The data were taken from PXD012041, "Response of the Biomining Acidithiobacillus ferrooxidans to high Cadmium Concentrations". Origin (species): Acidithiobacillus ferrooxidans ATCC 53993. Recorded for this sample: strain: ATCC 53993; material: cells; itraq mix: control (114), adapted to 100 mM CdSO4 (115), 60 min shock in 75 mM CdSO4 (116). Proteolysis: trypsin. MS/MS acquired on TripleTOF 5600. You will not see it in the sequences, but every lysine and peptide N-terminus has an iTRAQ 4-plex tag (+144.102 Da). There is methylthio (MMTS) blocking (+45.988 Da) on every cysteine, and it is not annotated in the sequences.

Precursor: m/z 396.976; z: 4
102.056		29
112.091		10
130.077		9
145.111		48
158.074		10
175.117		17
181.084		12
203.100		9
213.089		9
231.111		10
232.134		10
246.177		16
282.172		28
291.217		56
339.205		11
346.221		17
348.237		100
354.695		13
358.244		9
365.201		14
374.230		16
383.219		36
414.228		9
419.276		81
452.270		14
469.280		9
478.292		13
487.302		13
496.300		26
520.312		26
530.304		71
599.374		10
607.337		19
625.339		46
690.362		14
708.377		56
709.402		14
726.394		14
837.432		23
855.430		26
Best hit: HTLETELPTAGK
Confidence: almost certain, 99%
Alternatives: n/a
Mods: only the fixed ones
Calculated monoisotopic mass: 1583.8763 Da
Explained intensity: 68%
Bonds covered: 10 of 11
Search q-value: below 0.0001
Source protein: HU family DNA-binding protein (DN052_08185, A0A2W1KPF1)
Position in protein: 30-41
Organism: Acidithiobacillus ferrooxidans
Observed mass: 1583.875 Da
Order not shown by the fragments: L7-P8
Annotation: {"102.056": "imm. E", "145.111": "whole tag", "282.172": "b1", "291.217": "y1", "348.237": "y2", "354.695": "b5-H2O 2+", "365.201": "b2-H2O", "383.219": "b2", "419.276": "y3", "478.292": "b3-H2O", "496.300": "b3", "520.312": "y4", "599.374": "y5-H2O", "607.337": "b4-H2O", "625.339": "b4", "708.377": "b5-H2O", "726.394": "b5", "837.432": "b6-H2O", "855.430": "b6"}